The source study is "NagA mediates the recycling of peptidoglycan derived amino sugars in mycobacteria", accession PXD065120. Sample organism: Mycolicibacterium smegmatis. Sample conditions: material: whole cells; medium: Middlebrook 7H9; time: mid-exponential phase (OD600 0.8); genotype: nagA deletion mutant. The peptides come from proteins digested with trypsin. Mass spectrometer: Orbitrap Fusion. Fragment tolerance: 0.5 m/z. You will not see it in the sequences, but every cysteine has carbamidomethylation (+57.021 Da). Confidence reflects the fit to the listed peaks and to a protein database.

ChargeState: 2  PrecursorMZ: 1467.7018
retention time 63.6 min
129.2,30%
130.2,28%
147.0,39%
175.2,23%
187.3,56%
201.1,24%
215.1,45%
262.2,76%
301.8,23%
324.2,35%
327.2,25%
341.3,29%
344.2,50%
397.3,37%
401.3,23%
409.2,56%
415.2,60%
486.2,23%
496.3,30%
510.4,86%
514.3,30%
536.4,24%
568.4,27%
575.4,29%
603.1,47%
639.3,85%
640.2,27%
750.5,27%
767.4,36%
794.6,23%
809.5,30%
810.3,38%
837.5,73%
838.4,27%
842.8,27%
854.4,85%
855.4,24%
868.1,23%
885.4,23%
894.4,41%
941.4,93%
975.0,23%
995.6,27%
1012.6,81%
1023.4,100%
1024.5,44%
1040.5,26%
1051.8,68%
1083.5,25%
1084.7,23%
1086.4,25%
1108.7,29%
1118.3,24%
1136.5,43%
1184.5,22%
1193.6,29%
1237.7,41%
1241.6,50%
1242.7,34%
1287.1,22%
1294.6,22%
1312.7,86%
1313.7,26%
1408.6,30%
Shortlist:
- TLEAVADHGEITGNTIAGTAASSQETFDK (prob. 0.99)
Mods: none; Matched intensity: 68%; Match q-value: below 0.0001; Species: Mycolicibacterium smegmatis; Order not fixed by the main ion series: T1-L2, A6-D7, T15-I16
Annotation:
b10	1023.4
y8	941.4
y4	510.4
y13	1312.7
y5	639.3
y7	854.4
y9	1012.6
y2	262.2
b8	837.5
b4	415.2
a2	187.3
y3	409.2
b3	344.2
y12	1241.6
b2	215.1
b10 isotope	1024.5
b11	1136.5
b12	1237.7
b9	894.4
y1	147.0
b4-H2O	397.3
y6	767.4
y12 isotope	1242.7
b5-H2O	496.3
b5	514.3
b14	1408.6
y5 isotope	640.2
b8 isotope	838.4
y13 isotope	1313.7
y10	1083.5
b3-NH3	327.2
y22(2+)	1118.3
y7 isotope	855.4
a5	486.2
y11	1184.5
b13	1294.6